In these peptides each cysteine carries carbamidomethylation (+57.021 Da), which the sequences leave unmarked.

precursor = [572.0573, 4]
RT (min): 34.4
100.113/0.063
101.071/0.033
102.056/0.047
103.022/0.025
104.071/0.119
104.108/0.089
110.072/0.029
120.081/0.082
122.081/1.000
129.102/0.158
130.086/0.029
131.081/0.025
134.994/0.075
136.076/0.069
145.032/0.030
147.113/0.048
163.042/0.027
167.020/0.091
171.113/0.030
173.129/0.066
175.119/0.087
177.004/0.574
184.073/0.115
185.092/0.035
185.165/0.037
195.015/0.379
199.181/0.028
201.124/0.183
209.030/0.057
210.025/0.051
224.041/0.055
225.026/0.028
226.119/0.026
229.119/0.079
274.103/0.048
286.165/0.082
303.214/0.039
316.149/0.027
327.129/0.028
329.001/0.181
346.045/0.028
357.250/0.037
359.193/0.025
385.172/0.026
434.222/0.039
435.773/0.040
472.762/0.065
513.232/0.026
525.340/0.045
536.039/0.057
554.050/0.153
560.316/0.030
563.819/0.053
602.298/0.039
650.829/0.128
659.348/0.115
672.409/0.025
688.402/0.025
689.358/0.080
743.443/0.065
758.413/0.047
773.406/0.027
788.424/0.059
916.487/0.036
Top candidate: VESLDKTVLPSAEQVEQEKR (almost certain)
Elemental formula: C97H165N27O36; Precursor error: +4.0 ppm; Source protein: Thymosin beta (BOX15_Mlig016979g1, A0A267DFY6); Position in protein: 26-45; Precursor neutral mass: 2284.200 Da; Residues whose order the peaks leave open: V1-E2, L4-T7, V8-L9, S11-E13, Q17-E18
Peak labels:
201.124 → a2
650.829 → y11^2
175.119 → y1
689.358 → y5
229.119 → b2
788.424 → y6
102.056 → imm. E
303.214 → y2
434.222 → y11^3
602.298 → y10^2
916.487 → y7
101.071 → imm. Q
560.316 → y4
773.406 → b7
316.149 → b3

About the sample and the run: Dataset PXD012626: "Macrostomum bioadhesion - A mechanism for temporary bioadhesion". The sample analysed here came from Macrostomum lignano. The proteins underwent trypsin digestion. Spectra from Q Exactive, fragmentation method HCD.